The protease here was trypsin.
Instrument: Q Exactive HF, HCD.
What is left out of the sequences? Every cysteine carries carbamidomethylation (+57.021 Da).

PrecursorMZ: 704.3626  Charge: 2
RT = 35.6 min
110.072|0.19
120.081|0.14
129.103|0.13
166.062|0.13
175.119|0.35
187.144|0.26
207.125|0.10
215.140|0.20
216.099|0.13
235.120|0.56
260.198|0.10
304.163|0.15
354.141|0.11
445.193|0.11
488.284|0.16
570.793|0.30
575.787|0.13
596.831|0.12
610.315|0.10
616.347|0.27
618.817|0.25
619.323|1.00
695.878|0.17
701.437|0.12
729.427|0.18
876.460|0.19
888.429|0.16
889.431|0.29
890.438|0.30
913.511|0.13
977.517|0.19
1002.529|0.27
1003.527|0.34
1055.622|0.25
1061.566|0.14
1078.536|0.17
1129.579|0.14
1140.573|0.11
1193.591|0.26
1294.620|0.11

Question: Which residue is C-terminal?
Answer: R, arginine.

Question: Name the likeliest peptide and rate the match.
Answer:
* ITDTTM[+15.9949]LQAIER | 0.99

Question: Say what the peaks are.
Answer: 175.119 = y(1), 187.144 = a(2), 215.140 = b(2), 304.163 = y(2), 488.284 = y(4), 616.347 = y(5), 729.427 = y(6), 876.460 = y(7), 913.511 = y(8)-CH4SO, 977.517 = y(8), 1078.536 = y(9), 1193.591 = y(10), 1294.620 = y(11)

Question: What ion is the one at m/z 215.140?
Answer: m/z 215.140 = b(2); the first 2 residues (IT), charge 1+.

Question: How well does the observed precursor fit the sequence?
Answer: Calculation gives m/z 704.3610, hence an error of +2.2 ppm.

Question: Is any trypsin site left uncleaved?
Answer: No missed cleavages.